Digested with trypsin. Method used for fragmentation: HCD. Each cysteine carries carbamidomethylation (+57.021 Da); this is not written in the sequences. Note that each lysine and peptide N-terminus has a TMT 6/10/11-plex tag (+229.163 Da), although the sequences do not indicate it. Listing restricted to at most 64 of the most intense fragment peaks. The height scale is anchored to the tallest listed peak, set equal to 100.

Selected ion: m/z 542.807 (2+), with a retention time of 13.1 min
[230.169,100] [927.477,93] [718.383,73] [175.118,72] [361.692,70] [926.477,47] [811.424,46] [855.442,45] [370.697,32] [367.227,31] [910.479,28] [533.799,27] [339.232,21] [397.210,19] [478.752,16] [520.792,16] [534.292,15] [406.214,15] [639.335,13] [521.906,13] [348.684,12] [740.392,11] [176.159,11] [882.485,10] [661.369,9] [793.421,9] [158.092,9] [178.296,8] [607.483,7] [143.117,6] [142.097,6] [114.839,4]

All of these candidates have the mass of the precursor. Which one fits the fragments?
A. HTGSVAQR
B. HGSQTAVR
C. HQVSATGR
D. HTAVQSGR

Final answer: B, HGSQTAVR. How many b and y ions does each candidate match? 4 for A, 10 for B, 4 for C and 4 for D.

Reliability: 0.95
Ion assignments: {"158.092": "y1-NH3", "175.118": "y1", "230.169": "cleaved tag", "339.232": "a1", "361.692": "b5-H2O++", "367.227": "b1", "370.697": "b5++", "397.210": "b6-H2O++", "406.214": "b6++", "533.799": "p-H2O++", "534.292": "p-NH3++", "639.335": "b4", "661.369": "y6", "718.383": "y7", "740.392": "b5", "793.421": "b6-H2O", "811.424": "b6", "910.479": "b7"}